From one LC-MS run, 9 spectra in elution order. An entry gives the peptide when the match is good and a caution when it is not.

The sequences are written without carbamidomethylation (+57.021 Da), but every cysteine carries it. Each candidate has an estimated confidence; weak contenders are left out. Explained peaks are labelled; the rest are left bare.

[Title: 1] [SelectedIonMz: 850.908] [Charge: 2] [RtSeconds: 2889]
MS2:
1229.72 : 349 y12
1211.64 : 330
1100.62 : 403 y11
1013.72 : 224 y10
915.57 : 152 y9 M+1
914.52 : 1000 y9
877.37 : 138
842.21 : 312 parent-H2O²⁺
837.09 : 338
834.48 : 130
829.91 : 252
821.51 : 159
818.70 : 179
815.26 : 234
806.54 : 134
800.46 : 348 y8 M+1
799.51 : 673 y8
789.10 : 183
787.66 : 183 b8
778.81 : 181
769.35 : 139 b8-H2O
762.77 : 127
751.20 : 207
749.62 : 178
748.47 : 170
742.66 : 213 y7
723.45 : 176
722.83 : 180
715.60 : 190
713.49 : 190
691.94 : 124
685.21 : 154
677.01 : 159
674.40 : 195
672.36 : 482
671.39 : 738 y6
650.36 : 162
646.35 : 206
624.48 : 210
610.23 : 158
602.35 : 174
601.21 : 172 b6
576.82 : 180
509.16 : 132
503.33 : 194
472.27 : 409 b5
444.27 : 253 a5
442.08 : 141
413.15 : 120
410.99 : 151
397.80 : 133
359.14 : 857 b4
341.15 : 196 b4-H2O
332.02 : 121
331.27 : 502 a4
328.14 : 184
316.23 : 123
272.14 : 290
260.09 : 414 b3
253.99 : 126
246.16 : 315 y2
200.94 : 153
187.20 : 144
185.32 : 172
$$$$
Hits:
1. SGDVIESVN[+0.9840]GAPVNDAR (confidence 95%)
Monoisotopic mass: 1699.8013 Da

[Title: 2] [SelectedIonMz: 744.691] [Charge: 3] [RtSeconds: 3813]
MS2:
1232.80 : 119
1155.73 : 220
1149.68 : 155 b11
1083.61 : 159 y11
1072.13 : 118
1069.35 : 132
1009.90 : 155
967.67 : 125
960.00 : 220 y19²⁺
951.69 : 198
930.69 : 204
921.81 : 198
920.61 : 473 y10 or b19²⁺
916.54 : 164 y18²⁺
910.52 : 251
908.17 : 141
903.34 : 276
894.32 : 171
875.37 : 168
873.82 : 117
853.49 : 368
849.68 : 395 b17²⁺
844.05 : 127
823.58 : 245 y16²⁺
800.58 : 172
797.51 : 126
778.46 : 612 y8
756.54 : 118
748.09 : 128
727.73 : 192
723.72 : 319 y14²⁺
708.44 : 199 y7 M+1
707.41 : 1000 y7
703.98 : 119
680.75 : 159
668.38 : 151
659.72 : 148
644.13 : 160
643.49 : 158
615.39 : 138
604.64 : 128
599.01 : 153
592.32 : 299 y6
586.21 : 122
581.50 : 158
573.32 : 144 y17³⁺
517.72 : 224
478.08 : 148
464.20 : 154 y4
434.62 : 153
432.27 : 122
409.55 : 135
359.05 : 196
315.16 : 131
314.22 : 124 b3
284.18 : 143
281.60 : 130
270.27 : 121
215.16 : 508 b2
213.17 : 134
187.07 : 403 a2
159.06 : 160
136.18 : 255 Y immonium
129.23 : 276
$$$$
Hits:
1. VDVSDAEAYKAYAAAN[+0.9840]GAAFAR (confidence 98%)
Monoisotopic mass: 2231.0495 Da

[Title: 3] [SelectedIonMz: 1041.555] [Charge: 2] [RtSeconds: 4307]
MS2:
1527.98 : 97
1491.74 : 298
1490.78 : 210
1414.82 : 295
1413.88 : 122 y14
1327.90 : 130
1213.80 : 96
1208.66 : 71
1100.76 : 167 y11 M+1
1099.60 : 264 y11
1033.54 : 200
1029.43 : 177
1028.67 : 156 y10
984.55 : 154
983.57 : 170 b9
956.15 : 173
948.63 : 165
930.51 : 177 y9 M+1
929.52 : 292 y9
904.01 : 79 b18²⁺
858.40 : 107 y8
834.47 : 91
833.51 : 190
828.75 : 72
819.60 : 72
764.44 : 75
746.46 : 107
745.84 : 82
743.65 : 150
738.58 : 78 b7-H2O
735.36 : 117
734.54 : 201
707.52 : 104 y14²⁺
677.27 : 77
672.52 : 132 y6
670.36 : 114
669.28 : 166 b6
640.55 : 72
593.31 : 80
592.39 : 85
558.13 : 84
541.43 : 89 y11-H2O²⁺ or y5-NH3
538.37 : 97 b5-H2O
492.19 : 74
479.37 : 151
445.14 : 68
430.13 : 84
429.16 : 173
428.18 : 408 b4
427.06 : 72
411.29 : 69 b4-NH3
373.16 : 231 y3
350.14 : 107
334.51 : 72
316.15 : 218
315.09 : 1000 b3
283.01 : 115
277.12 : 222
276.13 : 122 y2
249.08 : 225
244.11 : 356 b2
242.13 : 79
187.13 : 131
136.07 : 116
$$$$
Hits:
1. [+43.0058]-EAAIQLSNIAVADANGKPTR (confidence 90%)
Monoisotopic mass: 2081.0865 Da

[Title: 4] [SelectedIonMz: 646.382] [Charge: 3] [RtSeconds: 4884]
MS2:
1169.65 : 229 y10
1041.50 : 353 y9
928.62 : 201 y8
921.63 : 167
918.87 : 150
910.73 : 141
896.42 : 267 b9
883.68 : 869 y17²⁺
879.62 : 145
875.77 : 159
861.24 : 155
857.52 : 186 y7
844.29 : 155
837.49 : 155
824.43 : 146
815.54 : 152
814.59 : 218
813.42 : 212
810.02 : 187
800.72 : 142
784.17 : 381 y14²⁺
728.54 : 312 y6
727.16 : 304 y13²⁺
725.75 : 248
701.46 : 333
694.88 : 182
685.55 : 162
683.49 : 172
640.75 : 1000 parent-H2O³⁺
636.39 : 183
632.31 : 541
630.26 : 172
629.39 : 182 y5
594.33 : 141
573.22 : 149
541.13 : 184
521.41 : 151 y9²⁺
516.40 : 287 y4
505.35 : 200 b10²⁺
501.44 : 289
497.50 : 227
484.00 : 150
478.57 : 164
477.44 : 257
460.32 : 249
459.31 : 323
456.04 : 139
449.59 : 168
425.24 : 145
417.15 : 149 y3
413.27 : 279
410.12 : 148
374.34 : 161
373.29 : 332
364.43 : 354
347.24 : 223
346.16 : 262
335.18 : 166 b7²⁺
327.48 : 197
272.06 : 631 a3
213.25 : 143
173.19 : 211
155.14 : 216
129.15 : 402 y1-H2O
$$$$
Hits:
1. K[+43.0058]GAALNAVQIAEVLVNRK (confidence 40%)
2. [+43.0058]-KGAALNAVQIAEVLVNRK (confidence 30%)
The doubt is over which residue is modified.

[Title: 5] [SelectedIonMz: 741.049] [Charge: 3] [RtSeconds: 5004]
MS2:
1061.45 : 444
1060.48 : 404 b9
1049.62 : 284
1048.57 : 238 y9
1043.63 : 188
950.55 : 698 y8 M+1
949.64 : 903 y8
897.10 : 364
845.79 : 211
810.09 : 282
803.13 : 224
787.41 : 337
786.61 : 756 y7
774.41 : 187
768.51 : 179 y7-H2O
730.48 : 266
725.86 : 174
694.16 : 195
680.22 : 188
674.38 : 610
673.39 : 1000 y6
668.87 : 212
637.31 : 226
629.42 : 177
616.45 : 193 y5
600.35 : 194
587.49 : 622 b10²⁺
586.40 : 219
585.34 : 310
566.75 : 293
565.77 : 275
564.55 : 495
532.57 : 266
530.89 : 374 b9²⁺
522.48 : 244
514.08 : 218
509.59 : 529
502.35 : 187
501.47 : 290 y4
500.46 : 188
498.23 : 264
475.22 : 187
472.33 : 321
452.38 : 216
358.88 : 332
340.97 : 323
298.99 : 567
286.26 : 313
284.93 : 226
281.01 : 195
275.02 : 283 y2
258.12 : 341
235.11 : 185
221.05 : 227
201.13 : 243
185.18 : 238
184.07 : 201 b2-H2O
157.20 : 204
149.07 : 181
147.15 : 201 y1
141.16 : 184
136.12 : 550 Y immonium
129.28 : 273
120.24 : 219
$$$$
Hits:
1. [+43.0058]-SANCLKNDNIVYIGDLIQK (confidence 60%)
2. SANCLK[+43.0058]NDNIVYIGDLIQK (confidence 10%)
The doubt is over which residue is modified.

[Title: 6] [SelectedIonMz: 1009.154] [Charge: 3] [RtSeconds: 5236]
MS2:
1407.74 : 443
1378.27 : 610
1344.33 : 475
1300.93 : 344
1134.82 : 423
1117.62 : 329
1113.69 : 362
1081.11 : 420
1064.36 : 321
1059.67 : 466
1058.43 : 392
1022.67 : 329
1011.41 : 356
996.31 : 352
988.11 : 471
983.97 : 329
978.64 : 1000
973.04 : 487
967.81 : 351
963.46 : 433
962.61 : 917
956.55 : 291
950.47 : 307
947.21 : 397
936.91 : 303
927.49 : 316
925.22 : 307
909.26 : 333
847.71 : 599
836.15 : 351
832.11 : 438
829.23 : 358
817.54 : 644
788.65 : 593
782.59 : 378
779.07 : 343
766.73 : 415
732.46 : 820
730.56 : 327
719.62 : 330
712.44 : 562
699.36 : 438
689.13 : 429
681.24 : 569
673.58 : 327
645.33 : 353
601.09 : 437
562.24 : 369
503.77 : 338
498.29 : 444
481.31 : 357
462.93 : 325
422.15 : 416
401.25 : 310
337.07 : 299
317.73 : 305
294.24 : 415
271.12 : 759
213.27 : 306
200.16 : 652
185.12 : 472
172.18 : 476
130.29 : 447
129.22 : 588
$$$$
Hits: not identified

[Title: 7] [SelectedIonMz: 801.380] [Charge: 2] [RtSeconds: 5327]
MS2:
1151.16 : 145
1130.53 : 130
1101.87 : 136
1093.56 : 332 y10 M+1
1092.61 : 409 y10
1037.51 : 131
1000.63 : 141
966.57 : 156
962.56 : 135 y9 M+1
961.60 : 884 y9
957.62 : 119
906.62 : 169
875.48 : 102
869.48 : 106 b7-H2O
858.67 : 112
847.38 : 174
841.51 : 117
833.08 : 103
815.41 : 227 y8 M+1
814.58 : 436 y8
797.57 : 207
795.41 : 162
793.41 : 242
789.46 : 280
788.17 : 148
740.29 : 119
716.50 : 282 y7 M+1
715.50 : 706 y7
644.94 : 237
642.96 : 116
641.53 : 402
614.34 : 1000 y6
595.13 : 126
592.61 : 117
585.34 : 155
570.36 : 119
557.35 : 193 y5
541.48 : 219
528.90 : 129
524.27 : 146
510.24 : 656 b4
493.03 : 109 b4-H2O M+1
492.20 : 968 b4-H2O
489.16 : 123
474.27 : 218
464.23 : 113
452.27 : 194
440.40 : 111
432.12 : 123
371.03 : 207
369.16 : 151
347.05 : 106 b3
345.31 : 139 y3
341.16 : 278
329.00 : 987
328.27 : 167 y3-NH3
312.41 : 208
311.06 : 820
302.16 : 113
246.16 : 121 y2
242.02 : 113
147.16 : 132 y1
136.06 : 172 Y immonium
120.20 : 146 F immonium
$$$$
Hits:
1. [+43.0058]-DTSYMFVTGPDVVK (confidence 90%)
Monoisotopic mass: 1600.7443 Da

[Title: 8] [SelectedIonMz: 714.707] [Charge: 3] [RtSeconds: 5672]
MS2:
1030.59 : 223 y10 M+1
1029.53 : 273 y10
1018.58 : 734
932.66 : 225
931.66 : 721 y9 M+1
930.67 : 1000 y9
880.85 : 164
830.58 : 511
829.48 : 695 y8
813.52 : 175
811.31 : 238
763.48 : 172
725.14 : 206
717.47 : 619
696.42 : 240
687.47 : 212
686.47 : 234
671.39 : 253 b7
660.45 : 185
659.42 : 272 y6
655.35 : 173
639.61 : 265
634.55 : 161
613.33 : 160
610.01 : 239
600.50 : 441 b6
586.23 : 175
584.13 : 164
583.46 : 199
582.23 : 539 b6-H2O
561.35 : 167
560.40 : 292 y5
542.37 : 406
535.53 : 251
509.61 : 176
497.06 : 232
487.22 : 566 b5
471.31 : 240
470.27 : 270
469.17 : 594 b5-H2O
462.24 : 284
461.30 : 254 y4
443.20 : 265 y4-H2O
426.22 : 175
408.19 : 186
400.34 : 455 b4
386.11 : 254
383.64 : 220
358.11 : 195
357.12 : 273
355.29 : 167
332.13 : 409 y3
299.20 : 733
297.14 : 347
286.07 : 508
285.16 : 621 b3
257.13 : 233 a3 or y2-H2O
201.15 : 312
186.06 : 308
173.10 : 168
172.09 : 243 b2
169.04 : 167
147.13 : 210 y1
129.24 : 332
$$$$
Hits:
1. [+43.0058]-AGLDSLAEGQQVTLGVVEGQK (confidence 90%)
Monoisotopic mass: 2141.0964 Da

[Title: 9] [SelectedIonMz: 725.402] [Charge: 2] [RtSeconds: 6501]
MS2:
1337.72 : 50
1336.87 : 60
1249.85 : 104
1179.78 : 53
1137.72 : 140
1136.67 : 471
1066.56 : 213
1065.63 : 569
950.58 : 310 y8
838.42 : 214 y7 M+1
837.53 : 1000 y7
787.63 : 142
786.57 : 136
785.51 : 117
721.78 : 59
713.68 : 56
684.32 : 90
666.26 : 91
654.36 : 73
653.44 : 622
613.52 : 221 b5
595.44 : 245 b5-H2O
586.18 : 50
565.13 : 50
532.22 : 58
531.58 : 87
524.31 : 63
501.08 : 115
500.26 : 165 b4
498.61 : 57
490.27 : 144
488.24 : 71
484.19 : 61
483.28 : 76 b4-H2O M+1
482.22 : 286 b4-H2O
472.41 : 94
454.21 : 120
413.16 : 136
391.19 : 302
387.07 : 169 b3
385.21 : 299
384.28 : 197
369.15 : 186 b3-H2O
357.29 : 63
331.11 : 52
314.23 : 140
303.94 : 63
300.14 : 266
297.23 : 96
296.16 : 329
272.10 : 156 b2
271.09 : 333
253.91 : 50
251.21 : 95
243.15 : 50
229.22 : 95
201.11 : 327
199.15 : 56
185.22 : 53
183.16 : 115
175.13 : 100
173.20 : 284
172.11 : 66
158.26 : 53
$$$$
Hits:
1. [+43.0058]-VEDILKKEGFTK (confidence 35%)
2. ALGAAIRNPQEPGR (confidence 10%)
More than one sequence is compatible with the scan.

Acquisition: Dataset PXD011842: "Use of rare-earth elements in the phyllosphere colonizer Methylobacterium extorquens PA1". The material is from Methylorubrum extorquens PA1. The sample: strain: PA1; material: bacterial cells. The protease used was trypsin. Spectra from Orbitrap Fusion, fragmentation method HCD. Expect fragment mass errors of up to 0.5 m/z.